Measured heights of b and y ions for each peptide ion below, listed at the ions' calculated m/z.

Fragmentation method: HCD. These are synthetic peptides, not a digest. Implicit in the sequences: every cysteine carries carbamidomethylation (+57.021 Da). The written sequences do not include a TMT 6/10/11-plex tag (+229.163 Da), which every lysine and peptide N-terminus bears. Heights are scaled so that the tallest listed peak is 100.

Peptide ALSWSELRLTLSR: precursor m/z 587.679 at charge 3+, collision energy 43
175.119   100% <y1>
262.151   14% <y2>
301.207   45% <b1>
373.238   4% <y6^2>
375.235   13% <y3>
414.291   41% <b2>
429.780   89% <y7^2>
476.283   29% <y4>
494.301   5% <y8^2>
501.323   61% <b3>
537.817   3% <y9^2>
586.835   16% <b8^2>
589.367   46% <y5>
630.857   4% <y10^2>
643.377   5% <b9^2>
674.373   13% <y11^2>
687.403   17% <b4>
693.901   13% <b10^2>
730.915   9% <y12^2>
750.443   4% <b11^2>
774.435   19% <b5>
793.959   11% <b12^2>
903.477   20% <b6>

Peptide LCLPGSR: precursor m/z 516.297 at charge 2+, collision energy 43
175.119   75% <y1>
262.151   7% <y2>
319.172   4% <y3>
343.254   49% <b1>
416.225   48% <y4>
503.285   100% <b2>
529.309   11% <y5>
616.369   35% <b3>
689.340   16% <y6>
713.422   1% <b4>
770.443   8% <b5>

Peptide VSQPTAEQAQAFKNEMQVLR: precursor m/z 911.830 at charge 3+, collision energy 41
175.119   68% <y1>
288.203   12% <y2>
329.239   80% <b1>
387.271   10% <y3>
416.271   68% <b2>
515.330   13% <y4>
544.329   100% <b3>
641.382   3% <b4>
646.370   21% <y5>
697.395   7% <y9^2>
732.913   6% <y10^2>
742.430   25% <b5>
775.413   12% <y6>
796.943   3% <y11^2>
813.467   21% <b6>
832.461   10% <y12^2>
889.456   14% <y7>
896.490   8% <y13^2>
942.509   19% <b7>
996.530   3% <y15^2>
1070.568   9% <b8>
1095.581   17% <y17^2>
1141.605   4% <b9>
1246.714   8% <y8>
1269.664   5% <b10>
1280.186   4% <b19^2>
1393.782   6% <y9>
1464.819   7% <y10>

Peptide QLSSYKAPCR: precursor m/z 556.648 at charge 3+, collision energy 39
175.119   68% <y1>
335.150   2% <y2>
358.229   51% <b1>
430.752   6% <y5^2>
432.202   24% <y3>
471.313   21% <b2>
503.239   18% <y4>
512.284   9% <y6^2>
555.800   12% <y7^2>
558.345   15% <b3>
583.353   100% <b6^2>
599.316   26% <y8^2>
618.871   90% <b7^2>
645.377   17% <b4>
655.858   45% <y9^2>
667.398   2% <b8^2>
747.413   33% <b9^2>
808.440   7% <b5>
860.497   4% <y5>
1110.593   3% <y7>
1197.625   4% <y8>
1310.709   3% <y9>

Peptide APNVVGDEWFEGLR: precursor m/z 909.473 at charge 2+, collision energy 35
175.119   22% <y1>
288.203   2% <y2>
301.207   100% <b1>
345.224   34% <y3>
398.260   3% <b2>
474.267   5% <y4>
512.303   13% <b3>
611.371   21% <b4>
621.336   5% <y5>
710.440   15% <b5>
759.373   4% <y13^2>
767.461   3% <b6>
807.415   19% <y6>
882.488   20% <b7>
936.457   42% <y7>
1011.531   15% <b8>
1051.484   4% <y8>
1108.506   22% <y9>
1197.610   5% <b9>
1207.574   17% <y10>
1306.643   5% <y11>
1344.679   3% <b10>
1420.686   5% <y12>
1473.721   3% <b11>
1517.738   46% <y13>
1643.827   2% <b13>